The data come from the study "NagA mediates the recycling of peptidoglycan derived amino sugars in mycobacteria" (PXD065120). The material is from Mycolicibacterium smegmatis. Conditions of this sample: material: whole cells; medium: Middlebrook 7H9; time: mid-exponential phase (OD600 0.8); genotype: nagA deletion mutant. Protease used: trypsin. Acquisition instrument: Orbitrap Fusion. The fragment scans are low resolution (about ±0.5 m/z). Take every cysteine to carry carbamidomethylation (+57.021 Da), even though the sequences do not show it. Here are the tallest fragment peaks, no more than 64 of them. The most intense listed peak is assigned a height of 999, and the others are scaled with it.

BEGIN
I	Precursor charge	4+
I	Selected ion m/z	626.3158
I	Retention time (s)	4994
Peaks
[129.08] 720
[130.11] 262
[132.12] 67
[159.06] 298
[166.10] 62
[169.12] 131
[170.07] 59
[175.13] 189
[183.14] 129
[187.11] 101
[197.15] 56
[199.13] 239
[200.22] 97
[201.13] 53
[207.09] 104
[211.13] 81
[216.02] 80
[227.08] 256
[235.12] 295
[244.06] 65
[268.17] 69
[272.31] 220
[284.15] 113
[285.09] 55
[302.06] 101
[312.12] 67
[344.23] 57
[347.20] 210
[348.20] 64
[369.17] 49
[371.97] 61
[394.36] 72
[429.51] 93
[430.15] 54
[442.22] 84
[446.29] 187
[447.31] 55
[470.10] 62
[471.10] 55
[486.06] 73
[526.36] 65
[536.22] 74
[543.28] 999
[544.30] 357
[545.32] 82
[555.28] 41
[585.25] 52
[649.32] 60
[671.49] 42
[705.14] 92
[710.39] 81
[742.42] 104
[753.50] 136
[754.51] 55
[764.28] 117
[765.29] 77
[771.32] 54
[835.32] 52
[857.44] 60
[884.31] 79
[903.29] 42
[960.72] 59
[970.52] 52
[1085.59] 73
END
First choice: LPEGWDADLPHWDLDAKPVATR, firm
Modifications: none | Elemental formula: C114H168N30O34 | Precursor mass error: +0.1 ppm | Intensity explained: 49% | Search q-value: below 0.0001
Ions assigned: 159.06 (Imm-W); 175.13 (y1); 183.14 (a2); 199.13 (b4(2+)); 211.13 (b2); 272.31 (y5(2+)); 312.12 (a3); 347.20 (y3); 369.17 (a4); 429.51 (y8(2+)); 446.29 (y4); 447.31 (y4 isotope); 526.36 (y5-NH3); 543.28 (y5); 544.30 (y5 isotope); 555.28 (a5); 671.49 (y6); 705.14 (y12(2+)); 742.42 (y7); 753.50 (y13(2+)); 857.44 (y8); 884.31 (b8); 960.72 (y17(2+)); 970.52 (y9); 1085.59 (y10)